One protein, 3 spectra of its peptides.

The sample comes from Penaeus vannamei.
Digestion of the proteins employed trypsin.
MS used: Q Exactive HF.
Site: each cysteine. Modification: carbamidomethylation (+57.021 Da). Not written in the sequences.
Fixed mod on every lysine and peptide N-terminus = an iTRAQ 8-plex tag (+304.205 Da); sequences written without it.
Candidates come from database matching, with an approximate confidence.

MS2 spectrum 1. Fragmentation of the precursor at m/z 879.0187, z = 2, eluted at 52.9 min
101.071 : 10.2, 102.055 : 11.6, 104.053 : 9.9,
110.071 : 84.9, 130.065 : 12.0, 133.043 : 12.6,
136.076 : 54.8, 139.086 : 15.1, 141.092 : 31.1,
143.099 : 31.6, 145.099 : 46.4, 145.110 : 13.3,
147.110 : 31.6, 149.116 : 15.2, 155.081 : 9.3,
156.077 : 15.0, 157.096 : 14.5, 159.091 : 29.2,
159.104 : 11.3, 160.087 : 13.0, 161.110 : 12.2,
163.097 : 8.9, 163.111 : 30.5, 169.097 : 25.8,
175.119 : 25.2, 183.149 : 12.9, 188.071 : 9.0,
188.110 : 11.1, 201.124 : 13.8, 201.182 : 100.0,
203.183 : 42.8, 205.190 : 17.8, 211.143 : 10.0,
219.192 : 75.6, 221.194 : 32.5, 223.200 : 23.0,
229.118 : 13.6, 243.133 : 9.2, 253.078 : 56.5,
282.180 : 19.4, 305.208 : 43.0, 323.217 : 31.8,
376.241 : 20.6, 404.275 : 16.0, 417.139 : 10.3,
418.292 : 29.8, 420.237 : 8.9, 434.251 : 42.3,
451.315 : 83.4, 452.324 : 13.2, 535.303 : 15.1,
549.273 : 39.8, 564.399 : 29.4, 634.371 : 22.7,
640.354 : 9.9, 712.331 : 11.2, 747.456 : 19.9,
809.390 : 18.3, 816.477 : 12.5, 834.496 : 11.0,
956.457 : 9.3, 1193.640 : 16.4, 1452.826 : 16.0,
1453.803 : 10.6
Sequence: ETVLSIMDIK
Est. probability: 0.99
Annotation: immonium E = 102.055, immonium M = 104.053, b1 = 434.251, y1 = 451.315, b2 = 535.303, y2 = 564.399, b3 = 634.371, b4 = 747.456, b5-H2O = 816.477, b5 = 834.496, b8 = 1193.640

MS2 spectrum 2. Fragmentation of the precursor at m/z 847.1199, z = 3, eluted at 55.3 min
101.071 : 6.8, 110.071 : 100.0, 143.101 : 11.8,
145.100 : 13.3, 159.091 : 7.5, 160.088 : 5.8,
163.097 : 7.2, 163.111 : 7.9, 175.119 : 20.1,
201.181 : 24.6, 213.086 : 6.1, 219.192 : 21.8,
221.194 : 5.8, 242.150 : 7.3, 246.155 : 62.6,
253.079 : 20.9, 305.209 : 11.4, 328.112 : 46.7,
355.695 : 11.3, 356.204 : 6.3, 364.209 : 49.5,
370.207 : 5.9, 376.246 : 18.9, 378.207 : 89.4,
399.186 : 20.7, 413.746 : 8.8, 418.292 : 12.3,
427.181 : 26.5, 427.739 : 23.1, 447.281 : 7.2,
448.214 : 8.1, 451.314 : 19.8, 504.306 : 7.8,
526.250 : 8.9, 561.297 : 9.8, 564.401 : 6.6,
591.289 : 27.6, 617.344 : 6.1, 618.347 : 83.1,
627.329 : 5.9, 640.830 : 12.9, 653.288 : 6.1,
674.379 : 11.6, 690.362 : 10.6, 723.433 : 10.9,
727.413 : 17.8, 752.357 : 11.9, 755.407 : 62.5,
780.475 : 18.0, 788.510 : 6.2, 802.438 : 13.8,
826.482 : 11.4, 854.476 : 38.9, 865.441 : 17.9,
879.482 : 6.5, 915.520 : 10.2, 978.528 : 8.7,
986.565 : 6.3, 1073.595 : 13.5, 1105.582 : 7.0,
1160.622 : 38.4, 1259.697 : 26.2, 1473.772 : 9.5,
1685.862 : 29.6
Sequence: AAGNHVPDDVVSSAIQLISDAR
Est. probability: 0.99
Annotation: immonium Q = 101.071, immonium H = 110.071, y1 = 175.119, internal-PD = 213.086, internal-IQ = 242.150, y2 = 246.155, internal-PDD = 328.112, b1 = 376.246, b5^2+ = 378.207, internal-VPDD = 427.181, b6^2+ = 427.739, b2 = 447.281, y4 = 448.214, b3 = 504.306, internal-PDDVV = 526.250, y5 = 561.297, b9^2+ = 591.289, b4 = 618.347, b10^2+ = 640.830, y6 = 674.379, b11^2+ = 690.362, a5 = 727.413, b5 = 755.407, y7 = 802.438, a6 = 826.482, b6 = 854.476, y8 = 915.520, y9 = 986.565, y10 = 1073.595, y11 = 1160.622, y12 = 1259.697, y14 = 1473.772, y16 = 1685.862

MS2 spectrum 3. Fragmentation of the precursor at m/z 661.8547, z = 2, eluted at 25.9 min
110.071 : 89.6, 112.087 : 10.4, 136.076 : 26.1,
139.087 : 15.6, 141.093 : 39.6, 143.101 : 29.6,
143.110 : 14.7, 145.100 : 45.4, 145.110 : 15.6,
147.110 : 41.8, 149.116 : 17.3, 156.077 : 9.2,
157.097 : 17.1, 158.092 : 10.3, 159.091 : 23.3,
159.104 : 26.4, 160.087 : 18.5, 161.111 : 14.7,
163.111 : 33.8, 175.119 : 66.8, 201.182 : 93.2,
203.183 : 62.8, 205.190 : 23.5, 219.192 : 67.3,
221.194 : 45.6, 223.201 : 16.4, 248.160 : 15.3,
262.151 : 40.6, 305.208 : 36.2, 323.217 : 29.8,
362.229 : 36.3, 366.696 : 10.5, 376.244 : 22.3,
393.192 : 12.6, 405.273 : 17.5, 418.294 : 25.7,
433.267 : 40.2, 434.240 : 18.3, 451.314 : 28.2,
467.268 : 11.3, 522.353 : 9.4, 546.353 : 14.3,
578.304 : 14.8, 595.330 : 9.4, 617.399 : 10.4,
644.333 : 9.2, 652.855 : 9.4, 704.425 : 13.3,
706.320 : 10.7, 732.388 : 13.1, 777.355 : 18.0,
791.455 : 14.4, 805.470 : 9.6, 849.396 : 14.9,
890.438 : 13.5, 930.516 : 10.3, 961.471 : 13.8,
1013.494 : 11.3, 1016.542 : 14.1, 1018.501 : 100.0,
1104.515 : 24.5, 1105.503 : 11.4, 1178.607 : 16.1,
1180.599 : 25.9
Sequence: GAIASPEMSR
Est. probability: 0.99
Annotation: immonium R-NH3 = 112.087, y1-NH3 = 158.092, y1 = 175.119, y2 = 262.151, b1 = 362.229, y3 = 393.192, a2 = 405.273, b2 = 433.267, b3 = 546.353, b4 = 617.399, p-H2O^2+ = 652.855, b5 = 704.425, y6 = 706.320, y7 = 777.355, y8 = 890.438, b7 = 930.516, y9 = 961.471

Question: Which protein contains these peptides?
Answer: AP-1 complex subunit gamma (C7M84_022542, A0A3R7MKP3).

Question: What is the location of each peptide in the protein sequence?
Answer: GAIASPEMSR (150-159), ETVLSIMDIK (314-323), AAGNHVPDDVVSSAIQLISDAR (451-472).

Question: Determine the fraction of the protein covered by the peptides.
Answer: Of the 876 residues in the protein, the peptides cover 42, or 5%.